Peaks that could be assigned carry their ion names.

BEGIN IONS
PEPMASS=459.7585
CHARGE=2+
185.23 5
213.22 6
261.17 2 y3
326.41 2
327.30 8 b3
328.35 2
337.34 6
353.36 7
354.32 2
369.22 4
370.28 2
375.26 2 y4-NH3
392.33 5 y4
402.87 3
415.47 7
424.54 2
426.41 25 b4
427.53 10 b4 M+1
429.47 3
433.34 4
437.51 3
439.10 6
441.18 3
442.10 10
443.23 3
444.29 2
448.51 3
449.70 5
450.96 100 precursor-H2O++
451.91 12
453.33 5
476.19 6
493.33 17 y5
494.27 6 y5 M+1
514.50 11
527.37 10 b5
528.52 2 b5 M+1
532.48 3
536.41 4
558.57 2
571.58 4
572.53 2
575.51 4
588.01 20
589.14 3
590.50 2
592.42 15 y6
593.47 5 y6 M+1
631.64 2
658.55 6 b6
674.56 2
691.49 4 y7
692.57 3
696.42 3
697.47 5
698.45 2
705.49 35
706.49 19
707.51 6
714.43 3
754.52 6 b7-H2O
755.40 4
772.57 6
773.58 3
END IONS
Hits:
* KVVVTMNGA | 99%
Modified residues: none | Formula: C39H71N11O12S | Calculated mass: 917.5004 Da | Share of listed intensity explained: 46% | Bond coverage: 5 of 8 | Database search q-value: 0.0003 | Neutral mass: 917.502 Da | Residues the ladder does not order: K1-V2, N7-A9

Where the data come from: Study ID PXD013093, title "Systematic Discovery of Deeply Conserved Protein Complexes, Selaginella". The sample is from Selaginella moellendorffii. The sample: run type: fraction series; material: green tissue; extract: native protein extract, size exclusion chromatography; fraction: SEC fraction 30. Digestion of the proteins employed trypsin. The mass spectrometer used for acquisition was Orbitrap Fusion Lumos. Fragments were measured at unit resolution, so match them within 0.5 m/z.